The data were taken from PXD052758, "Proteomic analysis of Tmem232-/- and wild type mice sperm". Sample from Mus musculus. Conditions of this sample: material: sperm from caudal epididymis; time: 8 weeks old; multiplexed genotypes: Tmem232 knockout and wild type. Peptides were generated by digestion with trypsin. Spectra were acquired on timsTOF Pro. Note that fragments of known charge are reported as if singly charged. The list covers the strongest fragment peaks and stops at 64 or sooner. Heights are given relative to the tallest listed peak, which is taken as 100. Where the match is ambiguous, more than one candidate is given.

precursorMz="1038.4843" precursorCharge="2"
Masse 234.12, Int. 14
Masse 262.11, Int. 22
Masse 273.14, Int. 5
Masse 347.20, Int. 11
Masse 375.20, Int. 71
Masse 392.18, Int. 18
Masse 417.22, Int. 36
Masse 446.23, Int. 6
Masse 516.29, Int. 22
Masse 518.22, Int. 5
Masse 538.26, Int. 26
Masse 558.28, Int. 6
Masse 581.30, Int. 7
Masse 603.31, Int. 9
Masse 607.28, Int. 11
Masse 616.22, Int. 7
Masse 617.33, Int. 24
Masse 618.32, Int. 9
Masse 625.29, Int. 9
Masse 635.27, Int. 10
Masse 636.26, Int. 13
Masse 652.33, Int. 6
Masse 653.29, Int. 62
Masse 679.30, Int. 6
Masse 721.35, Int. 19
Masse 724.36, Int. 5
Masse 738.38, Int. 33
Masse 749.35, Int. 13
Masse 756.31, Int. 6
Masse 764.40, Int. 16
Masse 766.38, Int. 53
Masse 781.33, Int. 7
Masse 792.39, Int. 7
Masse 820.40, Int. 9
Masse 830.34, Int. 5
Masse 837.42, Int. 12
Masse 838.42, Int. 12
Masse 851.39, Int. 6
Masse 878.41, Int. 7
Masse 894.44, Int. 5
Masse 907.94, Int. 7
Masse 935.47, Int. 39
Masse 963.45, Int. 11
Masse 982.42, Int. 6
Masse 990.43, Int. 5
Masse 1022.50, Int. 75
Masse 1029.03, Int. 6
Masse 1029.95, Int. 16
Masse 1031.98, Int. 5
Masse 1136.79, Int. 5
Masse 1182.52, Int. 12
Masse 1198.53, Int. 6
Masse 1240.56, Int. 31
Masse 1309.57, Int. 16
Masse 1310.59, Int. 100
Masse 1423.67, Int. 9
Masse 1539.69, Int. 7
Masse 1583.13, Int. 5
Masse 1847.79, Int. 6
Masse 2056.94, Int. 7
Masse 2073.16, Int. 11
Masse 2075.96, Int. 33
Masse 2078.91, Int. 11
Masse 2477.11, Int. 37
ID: NFLYDIAGC[+57.0215]SGNFTVQNR
Chance of being right: 0.99
Runners-up: nothing close
Calculated mass: 2074.9531 Da; Matched intensity: 67%; Backbone bonds with an ion: 13 of 17
Matched peaks: 417.22 = y3; 516.29 = y4; 617.33 = y5; 764.40 = y6; 935.47 = y8; 1022.50 = y9; 1182.52 = y10; 1310.59 = y12; 1423.67 = y13; 851.39 = y15++; 907.94 = y16++; 262.11 = b2; 375.20 = b3; 538.26 = b4; 653.29 = b5; 766.38 = b6; 837.42 = b7; 894.44 = b8; 635.27 = b5-H2O; 636.26 = b5-NH3; 749.35 = b6-NH3; 820.40 = b7-NH3; 347.20 = a3; 738.38 = a6; 2075.96 = precursor; 838.42 = b7 M+1